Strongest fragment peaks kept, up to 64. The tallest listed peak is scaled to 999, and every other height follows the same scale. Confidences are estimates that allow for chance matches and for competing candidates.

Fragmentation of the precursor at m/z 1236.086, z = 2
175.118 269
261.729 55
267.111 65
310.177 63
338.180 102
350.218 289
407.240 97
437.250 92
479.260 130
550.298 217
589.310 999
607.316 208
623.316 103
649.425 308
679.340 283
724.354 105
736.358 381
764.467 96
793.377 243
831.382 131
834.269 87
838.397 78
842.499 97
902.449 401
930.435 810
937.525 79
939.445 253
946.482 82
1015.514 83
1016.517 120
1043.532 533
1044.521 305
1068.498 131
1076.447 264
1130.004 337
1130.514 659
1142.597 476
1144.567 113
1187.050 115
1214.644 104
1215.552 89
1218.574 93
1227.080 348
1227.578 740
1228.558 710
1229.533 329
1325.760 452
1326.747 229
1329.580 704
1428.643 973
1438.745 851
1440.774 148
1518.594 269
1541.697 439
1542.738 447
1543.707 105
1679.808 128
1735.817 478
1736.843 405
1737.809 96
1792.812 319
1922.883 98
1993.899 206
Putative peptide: VLHEAEGH(+57.02)IVTC(+57.02)ETNTGEVYR
Confidence: more likely than not, 80%
Alternatives: VLHEAE(+57.02)GHIVTC(+57.02)ETNTGEVYR (less likely, 10%)
The fragments leave the site open.
Source protein: Small nuclear ribonucleoprotein Sm D3 (SNRPD3, P62318)
Protein positions: 9-29
Taxon: Homo sapiens
Observed mass: 2470.157 Da
Annotated peaks (first sequence):
ion	m/z
y1	175.118
y2	338.180
b3	350.218
internal-H(+57.02)IV	407.240
y3	437.250
b4	479.260
b5	550.298
y5	623.316
b6	679.340
y6	724.354
b7	736.358
y7	838.397
a8	902.449
b8	930.435
y8	939.445
b9	1043.532
y9	1068.498
y19(2+)	1130.004
y19(2+) iso1	1130.514
b10	1142.597
p-H2O(2+)	1227.080
p-NH3(2+)	1227.578
y11	1329.580
y12	1428.643
y13	1541.697
y14	1735.817
y15	1792.812

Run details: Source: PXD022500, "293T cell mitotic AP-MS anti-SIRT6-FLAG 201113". The sample originates from Homo sapiens. Experimental condition: strain: HEK293T; material: cells; treatment: paclitaxel (mitotic arrest); time: mitosis; medium: DMEM with 10% fetal bovine serum; extract: anti-FLAG immunoprecipitation, in-gel digest. Proteins were subjected to digestion with trypsin. Fragmentation was carried out by HCD, with Q Exactive HF as the instrument.